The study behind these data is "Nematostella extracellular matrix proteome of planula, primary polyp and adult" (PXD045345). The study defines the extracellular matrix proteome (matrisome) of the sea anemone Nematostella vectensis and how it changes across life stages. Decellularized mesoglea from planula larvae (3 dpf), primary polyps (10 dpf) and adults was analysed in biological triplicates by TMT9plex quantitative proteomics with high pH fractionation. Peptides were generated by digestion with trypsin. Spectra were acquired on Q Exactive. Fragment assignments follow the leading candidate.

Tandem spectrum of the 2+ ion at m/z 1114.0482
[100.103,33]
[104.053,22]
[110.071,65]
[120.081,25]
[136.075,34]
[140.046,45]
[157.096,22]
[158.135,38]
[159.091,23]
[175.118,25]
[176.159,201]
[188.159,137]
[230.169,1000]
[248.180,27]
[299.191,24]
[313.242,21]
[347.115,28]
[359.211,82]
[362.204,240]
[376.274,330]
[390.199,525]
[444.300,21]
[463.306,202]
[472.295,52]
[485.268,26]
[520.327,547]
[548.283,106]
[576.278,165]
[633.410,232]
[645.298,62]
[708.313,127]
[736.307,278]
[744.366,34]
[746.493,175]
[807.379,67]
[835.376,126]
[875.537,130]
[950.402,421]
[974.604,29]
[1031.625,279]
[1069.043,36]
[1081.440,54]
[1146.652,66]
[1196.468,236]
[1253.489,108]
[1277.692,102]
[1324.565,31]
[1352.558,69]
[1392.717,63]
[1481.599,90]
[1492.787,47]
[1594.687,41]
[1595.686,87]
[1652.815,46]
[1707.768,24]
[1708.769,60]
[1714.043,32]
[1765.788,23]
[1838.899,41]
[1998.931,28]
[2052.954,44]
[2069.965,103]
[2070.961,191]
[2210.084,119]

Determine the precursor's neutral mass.
Multiplying (m/z − 1.00728) by 2 gives a neutral mass of 2226.082 Da.

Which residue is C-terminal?
The residue is lysine (K).

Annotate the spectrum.
376.274 y1+
463.306 y2+
520.327 y3+
633.410 y4+
746.493 y5+
875.537 y6+
974.604 y7+
1031.625 y8+
1146.652 y9+
1277.692 y10+
1392.717 y11+
390.199 b1+
576.278 b2+
736.307 b3+
835.376 b4+
950.402 b5+
1081.440 b6+
1196.468 b7+
1253.489 b8+
1352.558 b9+
1481.599 b10+
1594.687 b11+
1707.768 b12+
362.204 a1+
548.283 a2+
708.313 a3+
807.379 a4+
1324.565 a9+
157.096 GV internal
347.115 WC[Carbamidomethyl] internal
104.053 immonium M
159.091 immonium W
230.169 tag ion

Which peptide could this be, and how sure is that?
1. [TMT6plex]-C[Carbamidomethyl]WC[Carbamidomethyl]VDMDGVELLGSK[TMT6plex] (confidence 0.99)

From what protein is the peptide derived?
Thyroglobulin type-1 domain-containing protein (NEMVEDRAFT_v1g113598, A7SCV6), residues 26 to 40.